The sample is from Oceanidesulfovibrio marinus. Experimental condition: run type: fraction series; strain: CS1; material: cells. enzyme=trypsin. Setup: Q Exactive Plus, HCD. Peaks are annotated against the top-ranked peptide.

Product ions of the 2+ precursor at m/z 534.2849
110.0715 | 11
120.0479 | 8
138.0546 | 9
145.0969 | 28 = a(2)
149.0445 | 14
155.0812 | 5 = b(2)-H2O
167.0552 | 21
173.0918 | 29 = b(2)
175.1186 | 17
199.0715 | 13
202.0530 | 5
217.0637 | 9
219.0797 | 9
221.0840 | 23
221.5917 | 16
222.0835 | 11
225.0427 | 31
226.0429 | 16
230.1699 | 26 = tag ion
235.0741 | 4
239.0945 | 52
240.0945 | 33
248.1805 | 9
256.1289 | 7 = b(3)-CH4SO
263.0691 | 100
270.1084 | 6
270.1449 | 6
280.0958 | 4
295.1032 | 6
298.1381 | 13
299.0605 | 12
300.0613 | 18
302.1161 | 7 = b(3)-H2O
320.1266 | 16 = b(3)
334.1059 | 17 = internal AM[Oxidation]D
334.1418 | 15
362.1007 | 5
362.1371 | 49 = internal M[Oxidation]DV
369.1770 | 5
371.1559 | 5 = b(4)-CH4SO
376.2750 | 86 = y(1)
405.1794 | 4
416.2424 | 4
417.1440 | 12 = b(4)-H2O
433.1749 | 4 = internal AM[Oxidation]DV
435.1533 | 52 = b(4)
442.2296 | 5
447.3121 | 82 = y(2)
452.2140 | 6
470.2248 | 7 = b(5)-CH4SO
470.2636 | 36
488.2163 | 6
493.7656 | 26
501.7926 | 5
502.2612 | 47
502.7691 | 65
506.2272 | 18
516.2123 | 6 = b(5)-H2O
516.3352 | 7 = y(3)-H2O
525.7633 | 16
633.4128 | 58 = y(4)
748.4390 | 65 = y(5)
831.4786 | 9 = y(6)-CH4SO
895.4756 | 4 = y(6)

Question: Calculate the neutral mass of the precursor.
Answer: Neutral mass: 1066.555 Da; formula: (m/z − 1.00728) × 2.

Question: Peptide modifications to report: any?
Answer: Yes, specifically oxidation on M3 and a TMT 6/10/11-plex tag on K8.

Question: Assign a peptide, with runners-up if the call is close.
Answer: TAM[Oxidation]DVSAK[TMT6plex] [secure, 99%]

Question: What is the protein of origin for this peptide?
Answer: Vitamin B12-dependent ribonucleotide reductase (E8L03_14410, A0ABX6NL09), residues 516 to 523; number of other genes with the same peptide: 1.